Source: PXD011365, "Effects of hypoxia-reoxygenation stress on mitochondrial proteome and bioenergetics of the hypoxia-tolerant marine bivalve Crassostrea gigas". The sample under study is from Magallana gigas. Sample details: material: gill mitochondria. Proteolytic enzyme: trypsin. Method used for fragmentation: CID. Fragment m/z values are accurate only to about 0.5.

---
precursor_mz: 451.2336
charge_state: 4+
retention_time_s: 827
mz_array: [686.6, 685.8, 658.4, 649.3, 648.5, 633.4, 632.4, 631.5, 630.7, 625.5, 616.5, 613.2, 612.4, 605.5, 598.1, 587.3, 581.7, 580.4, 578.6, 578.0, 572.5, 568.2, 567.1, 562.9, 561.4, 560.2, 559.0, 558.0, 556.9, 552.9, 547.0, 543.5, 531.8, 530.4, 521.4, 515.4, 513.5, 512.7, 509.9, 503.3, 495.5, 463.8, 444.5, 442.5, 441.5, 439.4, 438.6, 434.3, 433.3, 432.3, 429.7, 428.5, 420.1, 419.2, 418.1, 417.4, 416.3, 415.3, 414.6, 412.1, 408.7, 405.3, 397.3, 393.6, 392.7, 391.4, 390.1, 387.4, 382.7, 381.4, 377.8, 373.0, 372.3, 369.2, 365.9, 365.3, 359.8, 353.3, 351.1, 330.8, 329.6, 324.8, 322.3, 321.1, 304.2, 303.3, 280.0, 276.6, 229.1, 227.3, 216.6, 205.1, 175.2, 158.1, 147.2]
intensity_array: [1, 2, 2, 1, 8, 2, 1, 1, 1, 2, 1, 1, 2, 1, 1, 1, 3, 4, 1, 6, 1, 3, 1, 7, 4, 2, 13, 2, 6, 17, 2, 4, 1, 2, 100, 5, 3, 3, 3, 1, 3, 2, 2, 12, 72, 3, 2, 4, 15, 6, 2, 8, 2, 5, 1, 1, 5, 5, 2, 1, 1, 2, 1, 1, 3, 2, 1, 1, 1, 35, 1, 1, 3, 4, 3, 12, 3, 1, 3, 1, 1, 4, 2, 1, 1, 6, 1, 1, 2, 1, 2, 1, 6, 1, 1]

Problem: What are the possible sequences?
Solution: RRPESQTADLSEREK
Confidence: almost certain
Lower-ranked matches: none found

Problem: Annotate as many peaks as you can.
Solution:
381.4	y6 2+
428.5	b7 2+
432.3	y3
521.4	b9 2+
552.9	b14 3+
561.4	y4

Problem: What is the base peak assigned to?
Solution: The peak at m/z 521.4 is assigned to b9 2+, which represents the first 9 residues (RRPESQTAD), charge 2+.

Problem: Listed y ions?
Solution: y3, y4 and y6.

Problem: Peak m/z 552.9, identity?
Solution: At m/z 552.9 the ion is b14 3+, which denotes the first 14 residues (RRPESQTADLSERE), charge 3+.

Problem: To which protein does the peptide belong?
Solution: Septin-2 (CGI_10024245, K1PY30), residues 568 to 582 (shared; other genes: 3).